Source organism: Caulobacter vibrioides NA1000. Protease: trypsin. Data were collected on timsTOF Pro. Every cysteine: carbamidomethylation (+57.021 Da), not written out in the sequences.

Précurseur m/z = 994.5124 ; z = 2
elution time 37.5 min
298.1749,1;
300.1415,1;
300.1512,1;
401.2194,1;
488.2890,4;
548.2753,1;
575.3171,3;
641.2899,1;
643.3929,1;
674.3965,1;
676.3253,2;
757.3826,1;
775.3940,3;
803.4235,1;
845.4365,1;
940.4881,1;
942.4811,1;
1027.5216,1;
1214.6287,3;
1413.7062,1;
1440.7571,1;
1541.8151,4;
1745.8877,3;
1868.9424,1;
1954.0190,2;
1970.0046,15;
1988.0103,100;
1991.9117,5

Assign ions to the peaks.
488.2890 -> y4; 575.3171 -> y5; 674.3965 -> y6; 803.4235 -> y7; 940.4881 -> y8; 1027.5216 -> y9; 1440.7571 -> y13; 1541.8151 -> y14; 1745.8877 -> y16; 300.1512 -> b3; 548.2753 -> b5; 676.3253 -> b6; 775.3940 -> b7; 1413.7062 -> b13; 757.3826 -> b7-18; 1988.0103 -> parent

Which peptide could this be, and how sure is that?
EIGFTQVSVSHEVSPLMK (confident)

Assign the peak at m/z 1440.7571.
Peak at m/z 1440.7571, assigned y13: the last 13 residues (QVSVSHEVSPLMK), charge 1+.

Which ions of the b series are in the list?
b3, b5, b6, b7 and b13.

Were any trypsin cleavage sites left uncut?
The peptide contains none.

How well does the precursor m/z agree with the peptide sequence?
Since the calculated m/z is 994.5115, the error works out to +0.9 ppm.